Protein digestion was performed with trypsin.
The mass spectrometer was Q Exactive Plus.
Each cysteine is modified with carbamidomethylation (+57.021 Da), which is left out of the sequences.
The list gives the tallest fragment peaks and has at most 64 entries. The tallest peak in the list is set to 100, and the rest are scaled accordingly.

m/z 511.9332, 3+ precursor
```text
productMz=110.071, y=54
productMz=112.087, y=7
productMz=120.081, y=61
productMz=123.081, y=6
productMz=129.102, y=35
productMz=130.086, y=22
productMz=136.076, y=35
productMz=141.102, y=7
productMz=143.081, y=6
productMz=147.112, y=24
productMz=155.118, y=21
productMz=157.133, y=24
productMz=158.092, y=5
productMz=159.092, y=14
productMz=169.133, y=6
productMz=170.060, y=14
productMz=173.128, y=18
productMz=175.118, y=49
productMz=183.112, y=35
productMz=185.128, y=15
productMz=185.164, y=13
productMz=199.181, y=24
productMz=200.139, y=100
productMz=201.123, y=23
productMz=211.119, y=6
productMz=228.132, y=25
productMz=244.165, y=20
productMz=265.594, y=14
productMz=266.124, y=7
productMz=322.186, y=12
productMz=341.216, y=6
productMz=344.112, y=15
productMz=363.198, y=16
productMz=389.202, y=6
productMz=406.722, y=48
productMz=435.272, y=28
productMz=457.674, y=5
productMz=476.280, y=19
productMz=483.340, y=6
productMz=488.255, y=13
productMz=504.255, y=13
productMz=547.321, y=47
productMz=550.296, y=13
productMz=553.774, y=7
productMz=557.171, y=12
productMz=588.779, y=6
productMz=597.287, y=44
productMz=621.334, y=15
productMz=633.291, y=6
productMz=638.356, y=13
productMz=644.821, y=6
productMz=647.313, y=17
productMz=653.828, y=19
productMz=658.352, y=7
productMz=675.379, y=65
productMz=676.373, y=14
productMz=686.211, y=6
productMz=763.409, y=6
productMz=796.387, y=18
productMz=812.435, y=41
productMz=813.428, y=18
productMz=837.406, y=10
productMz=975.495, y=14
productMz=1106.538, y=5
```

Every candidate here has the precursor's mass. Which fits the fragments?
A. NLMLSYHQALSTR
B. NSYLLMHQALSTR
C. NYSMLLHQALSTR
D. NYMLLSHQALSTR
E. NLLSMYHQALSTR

Candidate E.

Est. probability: 99%
Assignments: 110.071 = Imm-H, 112.087 = Imm-R-NH3, 136.076 = Imm-Y, 157.133 = internal AL-CO, 158.092 = y1-NH3, 173.128 = internal LS-CO, 175.118 = y1, 183.112 = internal LS-H2O, 185.128 = internal AL, 200.139 = a2, 201.123 = internal LS, 228.132 = b2, 266.124 = internal HQ, 341.216 = b3, 363.198 = y3, 406.722 = y7²⁺, 476.280 = y4, 488.255 = y8²⁺, 547.321 = y5, 553.774 = y9²⁺, 588.779 = y10-NH3²⁺, 597.287 = y10²⁺, 644.821 = y11-H2O²⁺, 653.828 = y11²⁺, 658.352 = y6-NH3, 675.379 = y6, 812.435 = y7, 975.495 = y8, 1106.538 = y9